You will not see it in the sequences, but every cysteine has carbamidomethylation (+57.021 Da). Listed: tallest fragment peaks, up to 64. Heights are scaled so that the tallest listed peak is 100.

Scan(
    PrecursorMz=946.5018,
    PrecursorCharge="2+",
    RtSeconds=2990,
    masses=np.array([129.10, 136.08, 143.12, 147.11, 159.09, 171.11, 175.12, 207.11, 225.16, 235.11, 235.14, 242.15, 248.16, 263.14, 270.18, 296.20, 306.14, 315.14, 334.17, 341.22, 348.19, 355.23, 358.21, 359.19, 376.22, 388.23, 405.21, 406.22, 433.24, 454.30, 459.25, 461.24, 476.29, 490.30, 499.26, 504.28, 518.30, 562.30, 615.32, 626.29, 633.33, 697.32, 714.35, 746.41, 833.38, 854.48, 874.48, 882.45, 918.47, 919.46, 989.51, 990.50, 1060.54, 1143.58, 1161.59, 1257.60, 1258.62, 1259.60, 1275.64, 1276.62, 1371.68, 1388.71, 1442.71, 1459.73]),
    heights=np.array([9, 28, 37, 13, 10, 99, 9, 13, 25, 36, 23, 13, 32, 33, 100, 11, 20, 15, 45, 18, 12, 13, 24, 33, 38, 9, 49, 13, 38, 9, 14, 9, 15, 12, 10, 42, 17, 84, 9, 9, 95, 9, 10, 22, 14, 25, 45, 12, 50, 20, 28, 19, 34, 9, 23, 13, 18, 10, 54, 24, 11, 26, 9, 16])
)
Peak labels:
147.11 → y1 +K
248.16 → y2 +T
376.22 → y3 +Q
562.30 → y4 +W
633.33 → y5 +A
746.41 → y6 +I
874.48 → y8 +GA
989.51 → y9 +D
1060.54 → y10 +A
1161.59 → y11 +T
1275.64 → y12 +N
1388.71 → y13 +L
171.11 → b2 +AV
270.18 → b3 +V
433.24 → b4 +Y
504.28 → b5 +A
129.10 → y1-H2O
358.21 → y3-H2O
359.19 → y3-NH3
1143.58 → y11-H2O
1258.62 → y12-NH3
1371.68 → y13-NH3
143.12 → a2
476.29 → a5
207.11 → int. YA-CO
235.11 → int. YA
235.14 → int. VY-CO
242.15 → int. GAI
263.14 → int. VY
334.17 → int. VYA
348.19 → int. YAL
136.08 → Y immonium
159.09 → W immonium
Possible sequences:
- AVVYALNTADGAIAWQTK, probability 0.99
Molecular formula: C86H134N22O26
Calculated monoisotopic mass: 1890.9840 Da
Explained intensity: 69%
Backbone bonds with an ion: 15 of 17
Residues whose order the peaks leave open: A1-V2, G11-A12

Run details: Enzyme used for proteolysis: trypsin. Run on Q Exactive, fragmented with HCD.